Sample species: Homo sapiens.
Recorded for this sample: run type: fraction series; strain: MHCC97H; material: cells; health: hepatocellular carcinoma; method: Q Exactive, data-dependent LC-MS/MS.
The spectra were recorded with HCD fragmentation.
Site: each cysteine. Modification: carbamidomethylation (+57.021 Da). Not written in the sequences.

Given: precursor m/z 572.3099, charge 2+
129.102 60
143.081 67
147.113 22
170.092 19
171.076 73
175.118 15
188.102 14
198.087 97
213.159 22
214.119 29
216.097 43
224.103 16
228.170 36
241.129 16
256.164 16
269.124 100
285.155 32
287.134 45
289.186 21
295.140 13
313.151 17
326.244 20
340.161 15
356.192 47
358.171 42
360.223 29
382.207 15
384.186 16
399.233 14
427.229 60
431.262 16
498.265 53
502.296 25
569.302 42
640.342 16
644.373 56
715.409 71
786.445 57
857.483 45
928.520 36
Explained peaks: 147.11 is y1+ +K; 289.19 is y3+ +AA; 360.22 is y4+ +A; 431.26 is y5+ +A; 502.30 is y6+ +A; 644.37 is y8+ +AA; 715.41 is y9+ +A; 786.45 is y10+ +A; 857.48 is y11+ +A; 928.52 is y12+ +A; 216.10 is b2+ +[+43.0058]-TA; 287.13 is b3+ +A; 358.17 is b4+ +A; 129.10 is y1-H2O+; 198.09 is b2-H2O+; 269.12 is b3-H2O+; 340.16 is b4-H2O+; 188.10 is a2+; 143.08 is int. AA; 214.12 is int. AAA; 285.16 is int. AAAA
Candidate peptides:
- [+43.0058]-TAAAAAAAAAAAAK (very high)
Modifications: carbamylation on the N-terminus; Formula: C47H82N16O17; Theoretical neutral mass: 1142.6044 Da; Intensity explained: 64%; Cleavages seen: 10 of 13; Neutral mass: 1142.605 Da; Residues whose order the peaks leave open: T1-A2